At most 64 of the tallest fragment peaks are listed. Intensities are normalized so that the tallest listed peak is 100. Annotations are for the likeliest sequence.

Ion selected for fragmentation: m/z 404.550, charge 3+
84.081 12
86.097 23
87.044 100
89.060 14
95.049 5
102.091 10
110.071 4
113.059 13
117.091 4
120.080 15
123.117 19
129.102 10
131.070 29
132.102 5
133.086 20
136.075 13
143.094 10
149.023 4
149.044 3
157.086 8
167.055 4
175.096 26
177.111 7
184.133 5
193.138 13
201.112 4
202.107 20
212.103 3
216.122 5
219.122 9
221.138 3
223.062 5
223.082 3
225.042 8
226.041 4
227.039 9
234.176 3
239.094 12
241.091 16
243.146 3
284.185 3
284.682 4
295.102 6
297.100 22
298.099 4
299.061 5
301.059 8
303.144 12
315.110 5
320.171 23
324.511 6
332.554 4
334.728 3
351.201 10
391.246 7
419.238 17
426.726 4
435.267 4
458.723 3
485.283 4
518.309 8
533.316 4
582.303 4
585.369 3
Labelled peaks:
Imm-L/I 86.097
Imm-F 120.080
y1+ 132.102
Imm-Y 136.075
b2-NH3+ 303.144
b2+ 320.171
a3+ 391.246
b3+ 419.238
y3+ 435.267
b7-NH3++ 458.723
y4-CH4SO+ 518.309
y4+ 582.303
Rank 1: YRVPNM[Oxidation]RFL (very high, 99%)
PTMs: oxidation on M6; Monoisotopic mass: 1210.6281 Da; Protein: 1-phosphatidylinositol 4,5-bisphosphate phosphodiesterase gamma-1 (PLCG1, P19174); Organism: Homo sapiens; Precursor neutral mass: 1210.628 Da

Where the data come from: organism=Homo sapiens. Tissue pulverised and lysed; HLA class I complexes immunopurified with W6/32 antibody on Protein G; peptides eluted in 10% acetic acid; offline RP-HPLC into 11 pooled fractions; nano LC-MS/MS on Q Exactive, label-free. Sample conditions: material: kidney tumour tissue; clinical group: renal cell carcinoma; extract: HLA class I immunopeptides (W6/32 immunoprecipitation); fraction: 6. Take into account that no protease digestion was applied to these peptides. Instrument used: Q Exactive HF.